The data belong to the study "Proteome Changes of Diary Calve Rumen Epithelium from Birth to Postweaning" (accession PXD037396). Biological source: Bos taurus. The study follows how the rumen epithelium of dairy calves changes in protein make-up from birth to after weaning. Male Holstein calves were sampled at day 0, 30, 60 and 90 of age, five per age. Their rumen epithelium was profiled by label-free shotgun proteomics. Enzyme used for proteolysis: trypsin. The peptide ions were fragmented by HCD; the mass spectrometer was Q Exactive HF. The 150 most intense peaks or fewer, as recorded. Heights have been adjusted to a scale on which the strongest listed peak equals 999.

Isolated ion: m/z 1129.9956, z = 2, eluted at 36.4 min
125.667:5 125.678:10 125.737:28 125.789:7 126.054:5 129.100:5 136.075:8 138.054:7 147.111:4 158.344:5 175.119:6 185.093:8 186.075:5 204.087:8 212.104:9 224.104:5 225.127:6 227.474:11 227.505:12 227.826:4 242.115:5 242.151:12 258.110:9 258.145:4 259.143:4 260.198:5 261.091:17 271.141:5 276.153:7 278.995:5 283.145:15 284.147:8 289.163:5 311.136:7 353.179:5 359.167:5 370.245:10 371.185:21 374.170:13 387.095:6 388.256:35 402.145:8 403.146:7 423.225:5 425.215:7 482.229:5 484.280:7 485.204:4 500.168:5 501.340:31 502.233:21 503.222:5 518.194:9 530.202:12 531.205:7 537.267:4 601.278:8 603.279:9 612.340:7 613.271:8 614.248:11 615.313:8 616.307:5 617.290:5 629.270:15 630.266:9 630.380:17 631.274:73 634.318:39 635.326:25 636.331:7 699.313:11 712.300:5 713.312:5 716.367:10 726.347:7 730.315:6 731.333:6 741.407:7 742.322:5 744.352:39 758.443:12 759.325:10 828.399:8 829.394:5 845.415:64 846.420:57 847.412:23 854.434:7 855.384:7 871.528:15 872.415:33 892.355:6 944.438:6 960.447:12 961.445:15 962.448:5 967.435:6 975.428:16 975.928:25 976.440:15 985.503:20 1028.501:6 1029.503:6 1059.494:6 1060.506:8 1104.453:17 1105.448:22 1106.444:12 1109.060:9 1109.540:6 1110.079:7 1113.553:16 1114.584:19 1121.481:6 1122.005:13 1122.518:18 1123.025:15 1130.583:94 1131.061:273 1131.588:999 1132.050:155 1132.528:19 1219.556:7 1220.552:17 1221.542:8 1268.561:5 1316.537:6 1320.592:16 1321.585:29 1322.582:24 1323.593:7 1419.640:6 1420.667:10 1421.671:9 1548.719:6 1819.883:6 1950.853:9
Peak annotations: 147.11 -> y1, 276.15 -> y2, 423.23 -> y3, 537.27 -> y4, 634.32 -> y5, 845.42 -> y7, 960.45 -> y8, 1059.49 -> y9, 1219.56 -> y10, 1320.59 -> y11, 1419.64 -> y12, 311.14 -> b2, 258.15 -> y2-H2O, 616.31 -> y5-H2O, 617.29 -> y5-NH3, 731.33 -> y6-NH3, 828.40 -> y7-NH3, 601.28 -> y10-H2O++, 283.15 -> a2, 1121.48 -> prec-NH3++, 136.08 -> Y immonium, 635.33 -> y5 M+1, 636.33 -> y5 M+2, 846.42 -> y7 M+1, 1060.51 -> y9 M+1
Matches:
- FYPSGC[Carbamidomethyl]QVTC[Carbamidomethyl]VDPNPNFEK - very strong, 99%
Modified residues: carbamidomethylation on C6 and carbamidomethylation on C10
Formula: C99H143N25O32S2
Precursor error: -0.3 ppm
Backbone bonds with an ion: 12 of 18
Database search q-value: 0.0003
Observed mass: 2257.977 Da